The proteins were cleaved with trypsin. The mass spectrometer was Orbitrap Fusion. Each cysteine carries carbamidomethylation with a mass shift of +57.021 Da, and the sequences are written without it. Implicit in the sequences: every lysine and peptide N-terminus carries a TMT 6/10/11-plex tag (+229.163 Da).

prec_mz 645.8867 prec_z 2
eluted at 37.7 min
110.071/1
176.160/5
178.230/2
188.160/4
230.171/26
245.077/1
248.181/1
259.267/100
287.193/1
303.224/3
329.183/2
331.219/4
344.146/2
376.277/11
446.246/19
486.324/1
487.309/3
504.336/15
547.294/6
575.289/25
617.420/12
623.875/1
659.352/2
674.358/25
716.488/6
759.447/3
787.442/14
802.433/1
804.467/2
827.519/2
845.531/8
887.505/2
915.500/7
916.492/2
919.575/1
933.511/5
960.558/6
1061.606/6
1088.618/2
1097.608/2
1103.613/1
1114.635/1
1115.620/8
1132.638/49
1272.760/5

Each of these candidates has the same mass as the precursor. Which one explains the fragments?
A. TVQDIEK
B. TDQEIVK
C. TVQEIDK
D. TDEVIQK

D, TDEVIQK.

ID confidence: high
Annotated peaks: cleaved tag 230.171 | int. DE 245.077 | a(1) 303.224 | b(1) 331.219 | int. DEV 344.146 | y(1) 376.277 | b(2) 446.246 | y(2)-H2O 486.324 | y(2)-NH3 487.309 | y(2) 504.336 | a(3) 547.294 | b(3) 575.289 | y(3) 617.420 | b(4) 674.358 | y(4) 716.488 | a(5) 759.447 | b(5) 787.442 | y(5)-H2O 827.519 | y(5) 845.531 | a(6) 887.505 | b(6) 915.500 | y(6) 960.558